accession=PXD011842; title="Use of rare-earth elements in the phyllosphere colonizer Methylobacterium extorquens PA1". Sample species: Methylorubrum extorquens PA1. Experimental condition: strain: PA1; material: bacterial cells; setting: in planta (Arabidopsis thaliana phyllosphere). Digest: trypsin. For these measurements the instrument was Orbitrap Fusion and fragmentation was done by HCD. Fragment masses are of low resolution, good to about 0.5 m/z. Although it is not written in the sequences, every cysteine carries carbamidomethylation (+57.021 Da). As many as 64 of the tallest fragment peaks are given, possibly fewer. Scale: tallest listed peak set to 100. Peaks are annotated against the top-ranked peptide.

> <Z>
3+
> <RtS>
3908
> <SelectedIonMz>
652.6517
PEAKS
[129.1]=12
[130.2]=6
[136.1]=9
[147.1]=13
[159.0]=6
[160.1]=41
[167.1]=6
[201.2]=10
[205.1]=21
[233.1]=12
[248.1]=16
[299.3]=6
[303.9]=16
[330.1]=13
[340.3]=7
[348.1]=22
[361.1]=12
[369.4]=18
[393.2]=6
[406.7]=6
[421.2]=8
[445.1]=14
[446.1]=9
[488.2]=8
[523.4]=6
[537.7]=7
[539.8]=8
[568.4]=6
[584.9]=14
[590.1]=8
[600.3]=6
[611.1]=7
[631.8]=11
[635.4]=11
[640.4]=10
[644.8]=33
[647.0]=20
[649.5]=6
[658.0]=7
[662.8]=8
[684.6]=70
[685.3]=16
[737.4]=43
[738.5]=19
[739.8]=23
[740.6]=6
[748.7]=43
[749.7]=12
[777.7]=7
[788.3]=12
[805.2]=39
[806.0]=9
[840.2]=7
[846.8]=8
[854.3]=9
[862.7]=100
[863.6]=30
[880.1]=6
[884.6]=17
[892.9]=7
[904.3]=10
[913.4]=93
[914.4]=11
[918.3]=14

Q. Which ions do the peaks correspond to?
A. y1-H2O at 129.1, Y immonium at 136.1, y1 at 147.1, a2 at 205.1, b2 at 233.1, y2 at 248.1, b3-H2O at 330.1, b3 at 348.1, y3 at 361.1, precursor-H2O+++ at 647.0, y12++ at 684.6, y13++ at 748.7, y14++ at 805.2, y15++ at 862.7, y16++ at 913.4

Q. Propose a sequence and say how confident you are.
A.
#1 MTDLQAEYDRVSGELTK - near certain

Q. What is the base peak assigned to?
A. m/z 862.7 is y15++: the last 15 residues (DLQAEYDRVSGELTK), charge 2+.

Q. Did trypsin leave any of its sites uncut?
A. The count is 1, after R10.

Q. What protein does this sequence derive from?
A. Uncharacterized protein (TK0001_0789, A0A2N9AJ76), residues 18 to 34 (other genes whose proteins hold it: 1).

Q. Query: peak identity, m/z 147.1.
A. The signal at m/z 147.1 is annotated y1: the last residue (K), charge 1+.